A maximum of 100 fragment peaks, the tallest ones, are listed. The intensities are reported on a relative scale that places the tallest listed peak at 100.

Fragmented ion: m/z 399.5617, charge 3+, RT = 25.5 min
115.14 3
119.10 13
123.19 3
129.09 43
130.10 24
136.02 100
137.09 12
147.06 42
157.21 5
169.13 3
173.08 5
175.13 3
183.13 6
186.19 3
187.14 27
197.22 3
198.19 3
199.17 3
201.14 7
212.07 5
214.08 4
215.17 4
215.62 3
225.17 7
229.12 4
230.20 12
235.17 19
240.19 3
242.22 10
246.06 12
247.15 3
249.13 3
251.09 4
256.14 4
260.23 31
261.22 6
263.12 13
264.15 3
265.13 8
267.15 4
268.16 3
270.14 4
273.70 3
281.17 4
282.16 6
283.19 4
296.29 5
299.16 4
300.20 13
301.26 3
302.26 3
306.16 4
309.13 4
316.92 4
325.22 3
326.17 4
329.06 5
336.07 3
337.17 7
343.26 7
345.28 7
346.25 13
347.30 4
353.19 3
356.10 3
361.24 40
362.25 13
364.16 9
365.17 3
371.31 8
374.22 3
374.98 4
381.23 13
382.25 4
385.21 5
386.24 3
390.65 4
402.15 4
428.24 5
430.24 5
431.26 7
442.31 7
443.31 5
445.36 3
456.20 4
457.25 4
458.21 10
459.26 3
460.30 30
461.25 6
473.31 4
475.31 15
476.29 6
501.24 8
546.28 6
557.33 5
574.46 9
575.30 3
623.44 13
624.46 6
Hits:
  TKMNVYVTLK: very high
Formula: C54H93N13O15S
Calculated mass: 1195.6635 Da
Bond coverage: 6 of 9
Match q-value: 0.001
Source protein: Small ribosomal subunit protein uS2c (rps2, A0A218N8X3)
Organism: Chlamydomonas reinhardtii
Order not shown by the fragments: T1-K2, M3-N4, V7-T8
Assigned peaks: 147.06 is y1, 260.23 is y2, 460.30 is y4, 623.44 is y5, 230.20 is b2, 475.31 is b4, 574.46 is b5, 129.09 is y1-H2O, 242.22 is y2-H2O, 458.21 is b4-NH3, 361.24 is y3 or b3, 136.02 is Y immonium, 459.26 is b4-NH3 iso1, 461.25 is y4 iso1, 476.29 is b4 iso1, 575.30 is b5 iso1, 624.46 is y5 iso1

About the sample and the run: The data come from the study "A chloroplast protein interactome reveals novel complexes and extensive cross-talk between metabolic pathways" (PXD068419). Biological source: Chlamydomonas reinhardtii. Sample details: material: cells; genotype: expressing Venus-3xFLAG-tagged chloroplast protein; treatment: anti-FLAG affinity purification; medium: TP medium, air bubbling, 150 umol photons m-2 s-1 light; extract: FLAG pull-down eluate, in-gel tryptic digest. Digestion protease: trypsin. Mass spectrometer used: Orbitrap Fusion Lumos. Fragment m/z values are accurate only to about 0.5.